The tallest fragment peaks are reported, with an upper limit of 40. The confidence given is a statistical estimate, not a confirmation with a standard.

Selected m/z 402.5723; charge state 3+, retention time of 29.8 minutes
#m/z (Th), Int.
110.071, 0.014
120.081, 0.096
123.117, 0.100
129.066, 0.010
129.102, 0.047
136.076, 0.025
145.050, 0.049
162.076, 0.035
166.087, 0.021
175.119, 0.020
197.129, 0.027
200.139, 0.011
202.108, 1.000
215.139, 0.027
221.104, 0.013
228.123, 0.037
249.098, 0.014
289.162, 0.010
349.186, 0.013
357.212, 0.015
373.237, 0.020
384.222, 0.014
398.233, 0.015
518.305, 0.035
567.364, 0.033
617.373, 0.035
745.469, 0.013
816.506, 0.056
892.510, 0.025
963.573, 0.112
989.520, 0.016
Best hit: EIFAKVSKQR [99%]
Formula: C54H92N16O15 | Explained intensity: 21% | Protein match: Ras-related protein Rab-25 (RAB25, P57735) | Organism: Homo sapiens | Measured neutral mass: 1204.695 Da
Annotation: y1 +R = 175.119; y4 +SKQ = 518.305; y5 +V = 617.373; y6 +K = 745.469; y6^2+ = 373.237; y7 +A = 816.506; y8 +F = 963.573; a2 = 215.139; imm(F) = 120.081

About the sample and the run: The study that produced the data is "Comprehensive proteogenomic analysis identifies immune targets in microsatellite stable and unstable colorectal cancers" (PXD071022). Origin (species): Homo sapiens. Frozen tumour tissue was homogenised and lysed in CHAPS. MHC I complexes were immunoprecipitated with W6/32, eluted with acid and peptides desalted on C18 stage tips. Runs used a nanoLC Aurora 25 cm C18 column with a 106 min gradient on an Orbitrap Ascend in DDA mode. Sample conditions: material: primary tumor tissue (colon); clinical group: colorectal adenocarcinoma; extract: HLA class I peptides (W6/32 immunoprecipitation). No protease digestion was performed before the peptides were measured. Source instrument: Orbitrap Ascend.